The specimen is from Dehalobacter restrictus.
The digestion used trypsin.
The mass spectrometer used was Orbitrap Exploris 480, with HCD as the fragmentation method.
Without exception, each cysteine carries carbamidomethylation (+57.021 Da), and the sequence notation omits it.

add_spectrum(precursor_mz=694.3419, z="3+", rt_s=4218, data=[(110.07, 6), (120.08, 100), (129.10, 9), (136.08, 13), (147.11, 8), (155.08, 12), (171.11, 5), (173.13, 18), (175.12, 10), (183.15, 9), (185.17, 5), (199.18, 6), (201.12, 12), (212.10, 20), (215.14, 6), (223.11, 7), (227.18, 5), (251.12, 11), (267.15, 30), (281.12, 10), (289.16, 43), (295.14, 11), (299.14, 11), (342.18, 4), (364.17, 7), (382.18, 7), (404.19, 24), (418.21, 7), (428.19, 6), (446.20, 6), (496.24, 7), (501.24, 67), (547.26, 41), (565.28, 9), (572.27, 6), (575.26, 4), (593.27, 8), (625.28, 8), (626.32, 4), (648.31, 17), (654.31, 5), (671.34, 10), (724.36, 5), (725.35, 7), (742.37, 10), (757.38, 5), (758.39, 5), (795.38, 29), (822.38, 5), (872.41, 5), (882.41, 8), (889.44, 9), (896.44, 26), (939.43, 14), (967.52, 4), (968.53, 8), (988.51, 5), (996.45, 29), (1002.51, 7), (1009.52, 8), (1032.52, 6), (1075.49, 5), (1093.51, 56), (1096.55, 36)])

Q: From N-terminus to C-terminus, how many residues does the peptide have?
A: It has 20 residues.

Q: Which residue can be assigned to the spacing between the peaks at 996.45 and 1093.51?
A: Observed difference: 97.06. Matching residue: proline (P). Residue mass: 97.05.

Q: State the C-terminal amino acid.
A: Arginine [R].

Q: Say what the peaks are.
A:
175.12  y1+ +R
289.16  y3+ +GG
404.19  y4+ +N[Deamidated]
501.24  y5+ +P
251.12  y5++
648.31  y6+ +F
795.38  y7+ +F
882.41  y8+ +S
939.43  y9+ +G
996.45  y10+ +G
1093.51  y11+ +P
547.26  y11++
201.12  b2+ +SL
572.27  b5+ +EQN
671.34  b6+ +V
742.37  b7+ +A
889.44  b8+ +F
988.51  b9+ +V
1075.49  y11-H2O+
654.31  b6-NH3+
724.36  b7-H2O+
725.35  b7-NH3+
872.41  b8-NH3+
173.13  a2+
155.08  int. PG
171.11  int. VA
212.10  int. PGG
267.15  int. FF-CO
295.14  int. FF
299.14  int. PGGS
342.18  int. QNV
364.17  int. SFF-H2O
382.18  int. SFF
446.20  int. PGGSF
593.27  int. PGGSFF
120.08  immonium F

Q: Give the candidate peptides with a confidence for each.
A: SLEQNVAFVPGGSFFPN[Deamidated]GGR
Probability correct: 0.99

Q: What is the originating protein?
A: Aminotransferase class I/II-fold pyridoxal phosphate-dependent enzyme (GQ588_08270, A0A857DJT4), residues 344 to 363.

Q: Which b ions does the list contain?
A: b2, b5, b6, b7, b8 and b9.

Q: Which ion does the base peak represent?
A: The peak at m/z 120.08 is immonium F: the immonium ion of phenylalanine.